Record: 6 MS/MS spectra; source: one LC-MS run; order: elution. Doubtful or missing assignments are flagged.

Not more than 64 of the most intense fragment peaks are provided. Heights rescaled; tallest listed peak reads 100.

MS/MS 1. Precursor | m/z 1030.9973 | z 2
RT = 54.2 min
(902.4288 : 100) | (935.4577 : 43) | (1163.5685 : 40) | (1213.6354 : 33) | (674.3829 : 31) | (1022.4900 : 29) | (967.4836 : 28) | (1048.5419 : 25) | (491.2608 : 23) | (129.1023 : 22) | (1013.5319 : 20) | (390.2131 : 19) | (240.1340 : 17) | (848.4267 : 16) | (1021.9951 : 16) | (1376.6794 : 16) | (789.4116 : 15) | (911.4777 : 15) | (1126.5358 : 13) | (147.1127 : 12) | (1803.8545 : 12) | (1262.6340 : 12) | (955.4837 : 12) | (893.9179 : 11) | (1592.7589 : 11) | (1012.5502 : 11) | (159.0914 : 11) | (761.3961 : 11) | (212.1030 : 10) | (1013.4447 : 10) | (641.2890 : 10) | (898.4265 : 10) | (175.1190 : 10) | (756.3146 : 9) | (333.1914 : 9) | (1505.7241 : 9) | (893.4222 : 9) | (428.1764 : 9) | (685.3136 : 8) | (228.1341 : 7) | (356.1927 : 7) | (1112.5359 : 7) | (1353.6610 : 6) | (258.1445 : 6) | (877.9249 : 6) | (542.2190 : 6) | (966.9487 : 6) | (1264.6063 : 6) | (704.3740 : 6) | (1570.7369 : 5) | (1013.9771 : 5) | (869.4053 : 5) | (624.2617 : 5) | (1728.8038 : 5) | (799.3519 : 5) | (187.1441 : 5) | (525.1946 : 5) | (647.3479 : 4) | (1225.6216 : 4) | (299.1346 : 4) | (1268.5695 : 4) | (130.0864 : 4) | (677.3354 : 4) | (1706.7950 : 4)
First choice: KEPNSENVDISSGGGVTGWK, secure
Modified residues: none
Share of listed intensity explained: 70%
Peak annotations: 129.1023 y1-H2O, 130.0864 y1-NH3, 147.1127 y1, 159.0914 imm W, 212.1030 internal PN, 240.1340 b2-H2O, 258.1445 b2, 299.1346 internal PNS, 333.1914 y2, 390.2131 y3, 428.1764 internal EPNS, 491.2608 y4, 542.2190 internal PNSEN, 641.2890 internal PNSENV, 647.3479 y6, 685.3136 b6, 704.3740 y7, 761.3961 y8, 799.3519 b7, 848.4267 y9, 893.4222 y18-H2O++, 893.9179 y18-NH3++, 898.4265 b8, 902.4288 y18++, 935.4577 y10, 966.9487 y19++, 1013.4447 b9, 1021.9951 precursor-H2O++, 1022.4900 precursor-NH3++, 1048.5419 y11, 1126.5358 b10, 1163.5685 y12, 1262.6340 y13, 1376.6794 y14, 1505.7241 y15, 1570.7369 b16, 1592.7589 y16, 1706.7950 y17, 1728.8038 b18, 1803.8545 y18

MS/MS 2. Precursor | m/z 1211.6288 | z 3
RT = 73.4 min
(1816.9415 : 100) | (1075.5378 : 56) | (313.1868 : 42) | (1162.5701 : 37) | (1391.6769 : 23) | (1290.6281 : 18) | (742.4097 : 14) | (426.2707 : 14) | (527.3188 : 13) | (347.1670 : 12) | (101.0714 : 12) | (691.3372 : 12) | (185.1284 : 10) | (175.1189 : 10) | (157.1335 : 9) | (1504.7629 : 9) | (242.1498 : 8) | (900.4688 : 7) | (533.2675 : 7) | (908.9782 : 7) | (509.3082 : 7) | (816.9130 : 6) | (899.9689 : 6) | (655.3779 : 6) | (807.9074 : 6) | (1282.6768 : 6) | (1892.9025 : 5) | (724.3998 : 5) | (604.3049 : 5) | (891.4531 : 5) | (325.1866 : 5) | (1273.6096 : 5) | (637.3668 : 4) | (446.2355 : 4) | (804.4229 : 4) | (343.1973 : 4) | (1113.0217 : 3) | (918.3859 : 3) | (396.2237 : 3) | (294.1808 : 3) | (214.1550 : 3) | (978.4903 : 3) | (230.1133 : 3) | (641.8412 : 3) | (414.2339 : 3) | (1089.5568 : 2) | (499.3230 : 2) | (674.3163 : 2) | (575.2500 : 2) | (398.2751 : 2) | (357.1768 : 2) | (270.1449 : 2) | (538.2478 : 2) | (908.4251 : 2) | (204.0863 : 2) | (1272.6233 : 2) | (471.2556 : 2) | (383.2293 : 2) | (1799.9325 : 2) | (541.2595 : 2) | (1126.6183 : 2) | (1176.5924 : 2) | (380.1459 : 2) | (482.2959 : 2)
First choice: QLLGLLLLWFPGARC[+57.0215]DIQM[+15.9949]TQSPSSLSASVGDR, favoured / LQLGLLLLWFPGARC[+57.0215]DIQM[+15.9949]TQSPSSLSASVGDR, outside chance
Peak annotations, taking the likeliest candidate: 101.0714 a1, 175.1189 y1, 214.1550 a2, 230.1133 internal TQ, 242.1498 b2, 347.1670 y3, 357.1768 internal DIQ, 446.2355 y4, 533.2675 y5, 604.3049 y6, 674.3163 y7-NH3, 691.3372 y7, 804.4229 y8, 891.4531 y9, 978.4903 y10, 1075.5378 y11, 1162.5701 y12, 1272.6233 y13-H2O, 1273.6096 y13-NH3, 1290.6281 y13, 1391.6769 y14, 1816.9415 precursor++

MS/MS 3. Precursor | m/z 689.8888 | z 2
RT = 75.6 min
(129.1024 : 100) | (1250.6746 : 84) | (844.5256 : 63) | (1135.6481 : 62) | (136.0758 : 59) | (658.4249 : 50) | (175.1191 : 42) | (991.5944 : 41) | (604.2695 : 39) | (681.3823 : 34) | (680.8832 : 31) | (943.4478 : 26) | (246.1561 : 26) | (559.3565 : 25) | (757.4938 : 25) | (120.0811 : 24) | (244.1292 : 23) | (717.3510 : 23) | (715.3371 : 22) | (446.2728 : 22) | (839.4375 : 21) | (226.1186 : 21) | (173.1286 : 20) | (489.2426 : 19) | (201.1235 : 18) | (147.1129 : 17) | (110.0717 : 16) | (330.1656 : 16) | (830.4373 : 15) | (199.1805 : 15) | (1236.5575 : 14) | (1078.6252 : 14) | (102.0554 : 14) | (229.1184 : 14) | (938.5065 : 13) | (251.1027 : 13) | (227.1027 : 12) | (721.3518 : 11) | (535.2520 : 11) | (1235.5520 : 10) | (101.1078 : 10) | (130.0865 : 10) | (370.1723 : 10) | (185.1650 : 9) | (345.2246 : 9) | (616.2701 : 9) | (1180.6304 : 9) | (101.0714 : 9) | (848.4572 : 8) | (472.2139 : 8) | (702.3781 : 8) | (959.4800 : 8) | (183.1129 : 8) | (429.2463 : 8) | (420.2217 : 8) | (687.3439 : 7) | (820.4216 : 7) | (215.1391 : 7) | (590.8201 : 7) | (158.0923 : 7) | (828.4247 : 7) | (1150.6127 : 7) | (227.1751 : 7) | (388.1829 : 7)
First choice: KDGSFSVVITGLR, secure
Modified residues: none
Share of listed intensity explained: 53%
Peak annotations: 101.1078 a1, 120.0811 imm F, 158.0923 y1-NH3, 175.1191 y1, 215.1391 internal IT, 226.1186 b2-H2O, 227.1027 b2-NH3, 244.1292 b2, 345.2246 y3, 370.1723 b4-H2O, 388.1829 b4, 429.2463 y4-NH3, 446.2728 y4, 535.2520 b5, 559.3565 y5, 604.2695 b6-H2O, 658.4249 y6, 680.8832 precursor-H2O++, 681.3823 precursor-H2O++ 13C, 721.3518 b7, 757.4938 y7, 820.4216 b8, 844.5256 y8, 991.5944 y9, 1078.6252 y10, 1135.6481 y11, 1250.6746 y12

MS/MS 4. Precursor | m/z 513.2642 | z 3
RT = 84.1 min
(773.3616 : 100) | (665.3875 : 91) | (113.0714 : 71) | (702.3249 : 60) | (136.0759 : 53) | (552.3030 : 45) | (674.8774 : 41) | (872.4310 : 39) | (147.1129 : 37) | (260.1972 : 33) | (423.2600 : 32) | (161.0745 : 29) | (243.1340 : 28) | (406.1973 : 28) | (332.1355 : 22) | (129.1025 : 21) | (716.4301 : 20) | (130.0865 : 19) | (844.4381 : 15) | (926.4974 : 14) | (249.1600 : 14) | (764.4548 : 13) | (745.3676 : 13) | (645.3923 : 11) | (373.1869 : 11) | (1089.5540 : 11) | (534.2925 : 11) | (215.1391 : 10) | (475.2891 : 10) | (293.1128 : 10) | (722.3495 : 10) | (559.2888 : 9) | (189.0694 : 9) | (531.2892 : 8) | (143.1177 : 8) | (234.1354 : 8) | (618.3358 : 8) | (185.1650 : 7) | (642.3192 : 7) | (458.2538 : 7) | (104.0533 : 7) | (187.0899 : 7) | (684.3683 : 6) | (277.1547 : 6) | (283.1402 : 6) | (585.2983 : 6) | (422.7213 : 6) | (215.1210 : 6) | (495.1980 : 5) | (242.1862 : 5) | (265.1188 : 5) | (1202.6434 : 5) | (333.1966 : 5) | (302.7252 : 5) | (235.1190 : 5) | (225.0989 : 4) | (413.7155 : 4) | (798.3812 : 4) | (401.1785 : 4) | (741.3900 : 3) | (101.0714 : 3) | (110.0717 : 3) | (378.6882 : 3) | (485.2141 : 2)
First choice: [+42.0106]-M[+15.9949]LREDAVLEYLK, probable
Modified residues: acetylation on the N-terminus and oxidation on M1
Share of listed intensity explained: 41%
Peak annotations: 104.0533 imm M, 129.1025 y1-H2O, 130.0865 y1-NH3, 136.0759 imm Y, 147.1129 y1, 242.1862 y2-H2O, 260.1972 y2, 333.1966 y5++, 401.1785 internal RED, 406.1973 internal LEY, 423.2600 y3, 534.2925 y4-H2O, 552.3030 y4, 618.3358 y10++, 665.3875 y5, 674.8774 y11++, 764.4548 y6

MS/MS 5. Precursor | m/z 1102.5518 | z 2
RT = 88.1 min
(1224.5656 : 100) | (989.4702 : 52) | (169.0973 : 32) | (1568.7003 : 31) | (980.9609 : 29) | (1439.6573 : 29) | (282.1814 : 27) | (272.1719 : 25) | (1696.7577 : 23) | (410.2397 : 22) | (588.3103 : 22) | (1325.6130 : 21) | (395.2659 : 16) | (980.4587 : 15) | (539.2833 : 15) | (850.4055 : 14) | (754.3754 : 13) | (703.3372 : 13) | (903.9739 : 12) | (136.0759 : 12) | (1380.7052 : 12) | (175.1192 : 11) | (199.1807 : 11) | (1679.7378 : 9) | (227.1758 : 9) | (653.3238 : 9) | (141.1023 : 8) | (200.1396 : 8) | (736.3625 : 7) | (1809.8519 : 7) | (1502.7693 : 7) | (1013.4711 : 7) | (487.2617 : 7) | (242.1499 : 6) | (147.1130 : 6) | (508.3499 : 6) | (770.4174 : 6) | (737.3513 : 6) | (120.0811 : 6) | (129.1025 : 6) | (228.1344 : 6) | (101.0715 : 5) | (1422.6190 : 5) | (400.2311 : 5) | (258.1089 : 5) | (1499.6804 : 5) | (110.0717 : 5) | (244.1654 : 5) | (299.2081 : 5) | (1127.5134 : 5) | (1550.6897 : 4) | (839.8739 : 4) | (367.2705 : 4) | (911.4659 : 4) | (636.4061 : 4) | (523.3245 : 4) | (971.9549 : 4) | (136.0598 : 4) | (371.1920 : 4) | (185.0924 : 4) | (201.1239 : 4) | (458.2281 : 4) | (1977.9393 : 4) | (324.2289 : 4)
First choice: LLPALQENTPNYFDTSQPR, secure
Modified residues: none
Share of listed intensity explained: 83%
Peak annotations: 101.0715 imm Q, 120.0811 imm F, 136.0759 imm Y, 141.1023 internal PA-CO, 169.0973 internal PA, 175.1192 y1, 199.1807 a2, 227.1758 b2, 242.1499 internal LQ, 258.1089 internal QE, 272.1719 y2, 282.1814 internal LPA, 324.2289 b3, 367.2705 a4, 371.1920 internal LQE, 395.2659 b4, 400.2311 y3, 410.2397 internal PALQ, 487.2617 y4, 508.3499 b5, 539.2833 internal PALQE, 588.3103 y5, 636.4061 b6, 653.3238 internal PALQEN, 703.3372 y6, 839.8739 y14-H2O++, 850.4055 y7, 980.4587 y17-H2O++, 980.9609 y17-NH3++, 989.4702 y17++, 1013.4711 y8, 1127.5134 y9, 1224.5656 y10, 1325.6130 y11, 1422.6190 y12-NH3, 1439.6573 y12, 1550.6897 y13-H2O, 1568.7003 y13, 1679.7378 y14-NH3, 1696.7577 y14, 1809.8519 y15, 1977.9393 y17

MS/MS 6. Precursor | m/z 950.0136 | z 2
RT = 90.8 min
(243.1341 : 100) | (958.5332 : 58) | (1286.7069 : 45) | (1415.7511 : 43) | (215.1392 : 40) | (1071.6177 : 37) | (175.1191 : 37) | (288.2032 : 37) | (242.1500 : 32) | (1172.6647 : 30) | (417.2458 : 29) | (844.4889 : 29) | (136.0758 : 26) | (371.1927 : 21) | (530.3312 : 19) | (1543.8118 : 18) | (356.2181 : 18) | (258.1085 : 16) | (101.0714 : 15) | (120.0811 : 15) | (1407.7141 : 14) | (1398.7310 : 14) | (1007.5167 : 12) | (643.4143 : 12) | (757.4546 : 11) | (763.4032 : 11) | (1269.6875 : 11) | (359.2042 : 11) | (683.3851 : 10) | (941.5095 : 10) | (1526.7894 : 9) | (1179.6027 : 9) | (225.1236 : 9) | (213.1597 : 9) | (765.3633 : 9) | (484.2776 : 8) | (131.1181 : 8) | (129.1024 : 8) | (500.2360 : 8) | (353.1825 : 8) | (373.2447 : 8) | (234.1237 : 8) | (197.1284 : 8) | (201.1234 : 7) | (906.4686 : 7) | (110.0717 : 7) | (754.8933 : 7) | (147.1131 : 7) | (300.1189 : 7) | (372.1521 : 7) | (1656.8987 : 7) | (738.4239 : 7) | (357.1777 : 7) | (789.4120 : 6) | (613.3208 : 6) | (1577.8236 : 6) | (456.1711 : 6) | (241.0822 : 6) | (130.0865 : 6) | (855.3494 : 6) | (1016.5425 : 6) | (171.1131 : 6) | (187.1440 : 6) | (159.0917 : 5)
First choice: IEIQENTLNSNLLEIR, secure
Modified residues: none
Share of listed intensity explained: 73%
Peak annotations: 101.0714 imm Q, 175.1191 y1, 215.1392 a2, 225.1236 b2-H2O, 242.1500 internal IQ, 243.1341 b2, 258.1085 internal QE, 288.2032 y2, 353.1825 internal EIQ-H2O, 356.2181 b3, 371.1927 internal EIQ, 372.1521 internal QEN, 417.2458 y3, 484.2776 b4, 500.2360 internal EIQE, 530.3312 y4, 613.3208 b5, 643.4143 y5, 757.4546 y6, 763.4032 y13-H2O++, 844.4889 y7, 958.5332 y8, 1071.6177 y9, 1172.6647 y10, 1269.6875 y11-NH3, 1286.7069 y11, 1398.7310 y12-NH3, 1415.7511 y12, 1526.7894 y13-NH3, 1543.8118 y13, 1656.8987 y14

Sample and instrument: The specimen is from Homo sapiens. Conditions of this sample: material: saliva; clinical group: healthy; fraction: 6. How were the ions fragmented? By HCD.